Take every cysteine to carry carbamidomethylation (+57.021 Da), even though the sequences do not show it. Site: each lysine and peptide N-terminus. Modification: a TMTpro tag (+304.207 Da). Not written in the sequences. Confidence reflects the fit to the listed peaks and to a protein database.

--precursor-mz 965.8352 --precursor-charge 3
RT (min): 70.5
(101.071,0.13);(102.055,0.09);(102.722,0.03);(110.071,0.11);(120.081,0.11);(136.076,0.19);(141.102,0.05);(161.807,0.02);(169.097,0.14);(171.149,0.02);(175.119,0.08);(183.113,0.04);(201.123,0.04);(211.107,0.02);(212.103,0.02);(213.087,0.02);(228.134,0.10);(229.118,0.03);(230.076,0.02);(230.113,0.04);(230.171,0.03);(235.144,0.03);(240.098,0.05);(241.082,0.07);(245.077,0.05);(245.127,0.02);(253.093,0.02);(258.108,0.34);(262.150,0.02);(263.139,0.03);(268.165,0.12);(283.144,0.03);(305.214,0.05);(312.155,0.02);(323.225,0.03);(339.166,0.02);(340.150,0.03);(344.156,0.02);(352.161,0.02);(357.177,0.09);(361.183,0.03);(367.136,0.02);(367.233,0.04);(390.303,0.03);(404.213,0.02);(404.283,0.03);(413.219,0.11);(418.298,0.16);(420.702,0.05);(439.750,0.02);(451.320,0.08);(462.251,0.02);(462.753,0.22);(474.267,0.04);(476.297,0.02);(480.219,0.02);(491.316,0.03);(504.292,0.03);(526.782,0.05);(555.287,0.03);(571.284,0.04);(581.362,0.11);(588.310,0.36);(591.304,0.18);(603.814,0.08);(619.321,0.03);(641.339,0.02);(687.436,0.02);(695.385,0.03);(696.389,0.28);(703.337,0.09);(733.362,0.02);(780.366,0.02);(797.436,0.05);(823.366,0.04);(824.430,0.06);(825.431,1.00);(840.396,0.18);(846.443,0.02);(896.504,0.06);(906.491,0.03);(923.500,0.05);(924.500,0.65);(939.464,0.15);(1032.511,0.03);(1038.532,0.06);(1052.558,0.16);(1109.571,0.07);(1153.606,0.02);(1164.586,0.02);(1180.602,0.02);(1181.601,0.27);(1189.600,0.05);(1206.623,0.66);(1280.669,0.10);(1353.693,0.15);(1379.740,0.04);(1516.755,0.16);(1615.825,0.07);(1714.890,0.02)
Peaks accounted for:
* 825.43 = b4
* 1206.62 = y11
* 924.50 = b5
* 588.31 = y5
* 258.11 = internal QE
* 696.39 = b3
* 1181.60 = b7
* 136.08 = immonium Y
* 840.40 = y7
* 1516.76 = y13
* 418.30 = b1
* 1052.56 = b6
* 1353.69 = y12
* 939.46 = y8
* 169.10 = internal PA
* 101.07 = immonium Q
* 268.17 = internal PAV
* 120.08 = immonium F
* 110.07 = immonium H
* 581.36 = b2
* 1280.67 = b8
* 228.13 = internal VQ
* 703.34 = y6
* 357.18 = internal EVQ
* 102.06 = immonium E
* 603.81 = y11++
* 175.12 = y1
* 1615.83 = y14
* 1109.57 = y10
* 1038.53 = y9
* 896.50 = a5
* 1189.60 = y11-NH3
* 141.10 = internal PA-CO
* 420.70 = y7++
* 245.08 = internal DE
* 240.10 = internal QE-H2O
* 305.21 = intact tag
* 797.44 = a4
* 230.11 = internal QE-CO
* 1379.74 = b9
* 201.12 = internal EV-CO
* 367.23 = internal PAVV
* 823.37 = y7-NH3
* 571.28 = y5-NH3
* 474.27 = y4
* 619.32 = internal PAVVHD
* 263.14 = internal VY
* 906.49 = b5-H2O
* 390.30 = a1
* 229.12 = internal EV
* 361.18 = y3
* 504.29 = internal PAVVH
* 235.14 = internal VY-CO
* 555.29 = y10++
* 367.14 = internal HDN
* 253.09 = internal HD
* 339.17 = internal EVQ-H2O
* 480.22 = internal HDNL
* 230.08 = internal DN
* 211.11 = internal EV-H2O
* 1153.61 = a7
* 245.13 = internal FP
* 1714.89 = y15
* 344.16 = y3-NH3
* 352.16 = internal VHD
ID: LYDEVQEVVYFPAVVHDNLGER (confidence 99%)
PTMs: only the fixed ones
Molecular formula: C126[13C]7H200N30[15N]2O40
Calculated monoisotopic mass: 2894.4775 Da
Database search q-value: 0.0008
Source protein: Secernin-3 (SCRN3, Q0VDG4)
Location: 30-51
Protein's organism: Homo sapiens
Neutral mass: 2894.484 Da
Order taken from the database: G20-E21

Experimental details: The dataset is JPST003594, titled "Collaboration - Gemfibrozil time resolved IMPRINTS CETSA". The sample analysed here came from Homo sapiens. Recorded for this sample: strain: PC3; fraction: 7. Protein cleavage by trypsin. Mass spectrometer Q Exactive, fragmentation HCD.